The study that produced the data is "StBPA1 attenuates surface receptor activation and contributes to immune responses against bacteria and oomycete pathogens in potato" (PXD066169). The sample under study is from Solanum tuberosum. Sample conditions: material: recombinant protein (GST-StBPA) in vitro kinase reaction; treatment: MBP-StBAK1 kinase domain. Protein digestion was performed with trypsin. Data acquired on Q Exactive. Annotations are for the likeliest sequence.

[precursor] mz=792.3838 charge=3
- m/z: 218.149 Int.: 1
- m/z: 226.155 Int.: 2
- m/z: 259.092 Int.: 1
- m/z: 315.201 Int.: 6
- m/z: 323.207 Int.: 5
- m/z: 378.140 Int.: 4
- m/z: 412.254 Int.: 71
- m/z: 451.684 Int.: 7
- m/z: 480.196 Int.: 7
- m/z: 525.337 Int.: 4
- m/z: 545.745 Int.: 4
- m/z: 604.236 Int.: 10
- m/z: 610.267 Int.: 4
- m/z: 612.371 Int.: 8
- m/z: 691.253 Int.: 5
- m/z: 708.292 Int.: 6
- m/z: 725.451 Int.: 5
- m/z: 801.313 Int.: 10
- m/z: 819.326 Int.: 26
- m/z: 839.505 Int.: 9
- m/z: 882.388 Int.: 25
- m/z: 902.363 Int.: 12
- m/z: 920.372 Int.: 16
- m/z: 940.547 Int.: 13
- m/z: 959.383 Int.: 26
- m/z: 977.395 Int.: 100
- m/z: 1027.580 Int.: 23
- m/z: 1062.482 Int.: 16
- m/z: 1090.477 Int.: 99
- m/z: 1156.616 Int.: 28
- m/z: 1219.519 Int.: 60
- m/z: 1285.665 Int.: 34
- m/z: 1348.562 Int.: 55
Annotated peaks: 218.149 y2, 226.155 int(PK), 259.092 int(EE), 315.201 y3, 323.207 int(PPK), 378.140 b3, 412.254 y4, 451.684 b8-H2O(2+), 480.196 b9-H2O(2+), 525.337 y5, 545.745 b10(2+), 604.236 b5, 610.267 b11(2+), 612.371 y6, 725.451 y7, 801.313 b7-H2O, 819.326 b7, 839.505 y8, 882.388 b16(2+), 902.363 b8-H2O, 920.372 b8, 940.547 y9, 959.383 b9-H2O, 977.395 b9, 1027.580 y10, 1062.482 a10, 1090.477 b10, 1156.616 y11, 1219.519 b11, 1285.665 y12, 1348.562 b12
Shortlist: {"(-17.03)-QEHPESQTGIEESTNLSLPPKA": "very strong"}
Modifications: cyclisation to pyroglutamate on the N-terminus
Formula: C101H159N27O39
Theoretical neutral mass: 2374.1288 Da
Mass error: +0.3 ppm
Backbone bonds with an ion: 16 of 21
Protein: Nucleic acid binding protein (LOC102601596, M1CKN2)
Observed mass: 2374.130 Da